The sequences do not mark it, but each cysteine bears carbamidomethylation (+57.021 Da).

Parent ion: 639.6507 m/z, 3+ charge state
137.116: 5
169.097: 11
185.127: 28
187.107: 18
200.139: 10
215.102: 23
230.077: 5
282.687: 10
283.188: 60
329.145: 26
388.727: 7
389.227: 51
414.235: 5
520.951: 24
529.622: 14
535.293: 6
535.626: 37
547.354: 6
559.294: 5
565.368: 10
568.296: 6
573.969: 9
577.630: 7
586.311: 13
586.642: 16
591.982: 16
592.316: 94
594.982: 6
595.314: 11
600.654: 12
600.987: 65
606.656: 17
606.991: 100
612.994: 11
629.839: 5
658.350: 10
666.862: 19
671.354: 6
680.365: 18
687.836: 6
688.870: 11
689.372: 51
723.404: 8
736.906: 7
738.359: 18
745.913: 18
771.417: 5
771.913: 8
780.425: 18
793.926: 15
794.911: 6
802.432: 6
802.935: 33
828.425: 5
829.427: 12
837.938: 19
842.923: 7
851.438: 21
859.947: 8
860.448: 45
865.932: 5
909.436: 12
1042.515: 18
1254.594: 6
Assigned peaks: y1 +R(+10) 185.127 | y4 +TLR(+10) 565.368 | y4^2 283.188 | y6^2 +PD 389.227 | y10^2 687.836 | y11^2 +T 738.359 | y14^2 +DNL 909.436 | b2 +VD 215.102 | b3 +N 329.145 | y4-18 547.354 | y11-98^2 689.372 | y12-98^2 745.913 | y13-98^2 802.935 | y13-18^2 842.923 | y14-98^2 860.448 | b9-98 1042.515 | b11-98 1254.594 | a2 187.107 | precursor-98^3 606.991 | DN internal 230.077
Best hit: VDNLTYR(+10)TS(ph)PDTLR(+10)R(+10)
Probability correct: 95%
Mods: a heavy SILAC label on R7, phosphorylation on S9, a heavy SILAC label on R14 and a heavy SILAC label on R15; Chemical formula: C58[13C]18H128N13[15N]12O29P; Precursor mass error: +0.4 ppm; Measured neutral mass: 1915.930 Da; Order not shown by the fragments: Y6-S9, P10-D11, T12-R14

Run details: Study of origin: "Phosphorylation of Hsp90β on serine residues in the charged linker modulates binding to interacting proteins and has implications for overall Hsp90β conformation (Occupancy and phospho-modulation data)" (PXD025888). Material from Homo sapiens was analysed. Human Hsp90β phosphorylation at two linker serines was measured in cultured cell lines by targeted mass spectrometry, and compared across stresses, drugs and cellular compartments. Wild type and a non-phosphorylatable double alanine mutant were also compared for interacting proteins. The experiment used Orbitrap Fusion as its mass spectrometer.